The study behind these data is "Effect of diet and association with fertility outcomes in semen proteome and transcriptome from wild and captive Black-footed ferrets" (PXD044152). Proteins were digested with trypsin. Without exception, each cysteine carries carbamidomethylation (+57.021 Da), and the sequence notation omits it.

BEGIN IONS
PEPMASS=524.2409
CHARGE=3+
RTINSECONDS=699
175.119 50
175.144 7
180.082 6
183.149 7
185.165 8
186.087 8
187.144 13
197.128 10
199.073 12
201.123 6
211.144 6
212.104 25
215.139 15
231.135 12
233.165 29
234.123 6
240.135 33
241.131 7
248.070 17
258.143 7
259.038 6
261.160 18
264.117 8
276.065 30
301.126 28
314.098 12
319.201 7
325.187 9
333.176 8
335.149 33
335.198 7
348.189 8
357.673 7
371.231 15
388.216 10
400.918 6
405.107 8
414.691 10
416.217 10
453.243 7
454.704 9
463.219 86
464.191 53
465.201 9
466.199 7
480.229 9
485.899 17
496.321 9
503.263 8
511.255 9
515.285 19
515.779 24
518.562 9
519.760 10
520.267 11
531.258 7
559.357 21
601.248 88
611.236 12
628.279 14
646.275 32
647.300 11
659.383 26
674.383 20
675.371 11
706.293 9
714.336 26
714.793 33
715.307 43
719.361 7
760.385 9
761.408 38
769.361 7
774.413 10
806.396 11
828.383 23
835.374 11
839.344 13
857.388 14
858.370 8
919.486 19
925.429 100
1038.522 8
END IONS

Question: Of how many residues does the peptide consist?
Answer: Residues: 12.

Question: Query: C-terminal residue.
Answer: Arginine, R.

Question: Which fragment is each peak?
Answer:
y1 175.119
int IP-CO 183.149
int IP 211.144
int PN 212.104
int EK-H2O 240.135
a2 248.070
int EK 258.143
b2 276.065
y4^2+ 301.126
int IPN 325.187
y2 335.149
y5^2+ 357.673
int EKI 371.231
b3 405.107
y6^2+ 414.691
y7-NH3^2+ 454.704
y7^2+ 463.219
y3 464.191
y11^3+ 485.899
y8-NH3^2+ 511.255
parent-NH3^3+ 518.562
y8^2+ 519.760
y8^2+ 13C 520.267
int CEKI 531.258
y4 601.248
b5-H2O 628.279
b5 646.275
y5 714.336
y6 828.383
b7 857.388
y7 925.429
y8 1038.522

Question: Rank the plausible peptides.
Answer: DCEKIPNIHECR
ID confidence: very strong